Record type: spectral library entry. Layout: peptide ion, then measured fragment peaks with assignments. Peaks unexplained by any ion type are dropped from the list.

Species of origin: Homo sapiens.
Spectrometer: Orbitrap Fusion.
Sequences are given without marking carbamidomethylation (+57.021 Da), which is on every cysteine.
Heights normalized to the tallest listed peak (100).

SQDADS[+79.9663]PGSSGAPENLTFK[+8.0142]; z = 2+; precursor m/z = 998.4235
	137.115(9%) [y1-H2O+]
	155.125(12%) [y1+]
	216.087(36%) [b2+]
	302.194(17%) [y2+]
	331.120(47%) [b3+]
	341.142(12%) [int. PEN]
	403.236(27%) [y3+]
	516.318(13%) [y4+]
	586.205(17%) [b6-H3PO4+]
	630.362(10%) [y5+]
	691.327(12%) [y14-H3PO4++]
	827.309(12%) [b9-H3PO4+]
	856.451(100%) [y7+]
	927.491(10%) [y8+]
	949.428(13%) [parent-H3PO4++]
	984.503(37%) [y9+]
	1071.535(27%) [y10+]
	1158.558(18%) [y11+]
	1215.578(15%) [y12+]
	1312.623(26%) [y13+]
	1496.696(15%) [y15-H3PO4+]
Probability: 0.99